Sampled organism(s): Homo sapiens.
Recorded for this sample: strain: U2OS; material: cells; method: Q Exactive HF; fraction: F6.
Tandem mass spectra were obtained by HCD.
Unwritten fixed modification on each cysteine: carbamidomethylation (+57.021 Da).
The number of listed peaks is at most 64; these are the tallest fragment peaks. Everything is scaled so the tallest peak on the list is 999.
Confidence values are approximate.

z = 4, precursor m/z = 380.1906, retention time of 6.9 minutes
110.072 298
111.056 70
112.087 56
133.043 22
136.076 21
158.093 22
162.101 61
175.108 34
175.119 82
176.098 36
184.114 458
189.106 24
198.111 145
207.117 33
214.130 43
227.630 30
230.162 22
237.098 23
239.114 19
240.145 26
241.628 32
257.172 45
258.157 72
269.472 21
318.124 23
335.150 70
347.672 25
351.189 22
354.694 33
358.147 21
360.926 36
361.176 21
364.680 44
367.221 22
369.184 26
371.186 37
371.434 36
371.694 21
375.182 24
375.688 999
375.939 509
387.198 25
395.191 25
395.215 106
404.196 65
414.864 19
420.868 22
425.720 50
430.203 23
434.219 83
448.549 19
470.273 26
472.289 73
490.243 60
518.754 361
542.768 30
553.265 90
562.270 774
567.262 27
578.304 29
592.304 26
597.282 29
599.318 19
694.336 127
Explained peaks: {"y1 +R": 175.119, "y2 +C": 335.150, "y3 +V": 434.219, "y4 +Y": 597.282, "y5 +P": 694.336, "y5++": 347.672, "y6++ +R": 425.720, "y7++ +E": 490.243, "y8++ +G": 518.754, "y9++ +S": 562.270, "y9+++": 375.182, "y10+++ +H": 420.868, "b2 +RT": 258.157, "b3 +H": 395.215, "b3++": 198.111, "b4++ +S": 241.628, "b9++": 542.768, "b10++ +V": 592.304, "b11+++ +C": 448.549, "y1-NH3": 158.093, "y2-NH3": 318.124, "y9-H2O++": 553.265, "b2-H2O": 240.145, "b3-H2O++": 189.106, "b7-NH3++": 404.196, "a2": 230.162, "a3": 367.221, "precursor-H2O++++": 375.688, "precursor-NH3++++": 375.939, "internal-TH": 239.114, "internal-SGER": 430.203, "immonium H": 110.072, "immonium R-NH3": 112.087, "immonium C(cam)": 133.043, "immonium Y": 136.076}
First choice: RTHSGERPYVCR
Assignment confidence: high, 99%
Precursor error: +1.0 ppm
Bond coverage: 10 of 11